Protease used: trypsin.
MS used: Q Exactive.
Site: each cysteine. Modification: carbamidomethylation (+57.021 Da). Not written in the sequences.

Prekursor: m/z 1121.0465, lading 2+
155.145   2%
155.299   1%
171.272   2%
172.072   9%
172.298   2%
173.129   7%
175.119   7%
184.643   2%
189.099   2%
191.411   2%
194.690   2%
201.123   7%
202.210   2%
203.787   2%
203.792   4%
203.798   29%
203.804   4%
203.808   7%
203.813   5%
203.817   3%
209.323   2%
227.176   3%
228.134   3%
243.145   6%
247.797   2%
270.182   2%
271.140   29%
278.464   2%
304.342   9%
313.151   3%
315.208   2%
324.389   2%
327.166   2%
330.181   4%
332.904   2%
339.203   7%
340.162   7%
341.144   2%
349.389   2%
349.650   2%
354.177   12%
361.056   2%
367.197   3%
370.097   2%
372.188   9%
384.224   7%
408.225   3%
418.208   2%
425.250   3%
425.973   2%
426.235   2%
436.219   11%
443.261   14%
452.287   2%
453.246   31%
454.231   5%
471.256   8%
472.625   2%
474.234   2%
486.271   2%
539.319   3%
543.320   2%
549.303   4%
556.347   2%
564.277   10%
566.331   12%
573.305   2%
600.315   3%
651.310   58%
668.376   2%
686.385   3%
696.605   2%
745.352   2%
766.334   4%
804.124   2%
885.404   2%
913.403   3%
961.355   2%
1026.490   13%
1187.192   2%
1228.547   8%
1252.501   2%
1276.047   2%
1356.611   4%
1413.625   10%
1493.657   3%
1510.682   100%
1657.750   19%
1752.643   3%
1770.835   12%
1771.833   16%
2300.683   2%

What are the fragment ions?
| m/z | ion |
|---|---|
| 1510.682 | y14 |
| 651.310 | y5 |
| 453.246 | b5-H2O |
| 271.140 | internal NGV |
| 1657.750 | y15 |
| 1771.833 | y16 iso1 |
| 443.261 | a5 |
| 1026.490 | y8 |
| 1770.835 | y16 |
| 566.331 | b6-H2O |
| 354.177 | b4-H2O |
| 564.277 | y4 |
| 1413.625 | y13 |
| 172.072 | internal NG |
| 372.188 | b4 |
| 471.256 | b5 |
| 1228.547 | y10 |
| 201.123 | b2 |
| 173.129 | a2 |
| 175.119 | y1 |
| 384.224 | internal INGV |
| 454.231 | b5-NH3 |
| 1356.611 | y12 |
| 766.334 | y6 |
| 228.134 | internal IN |
| 1493.657 | y14-NH3 |
| 913.403 | y7 |
| 270.182 | internal GVL |

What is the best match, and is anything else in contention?
SINGVLFPGGASDLFDSPYER
Posterior probability: 0.99

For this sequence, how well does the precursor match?
A theoretical m/z of 1121.0448 puts the error at +1.6 ppm.

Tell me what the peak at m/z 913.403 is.
m/z: 913.403 | Ion: y7 | Description: the last 7 residues (FDSPYER), charge 1+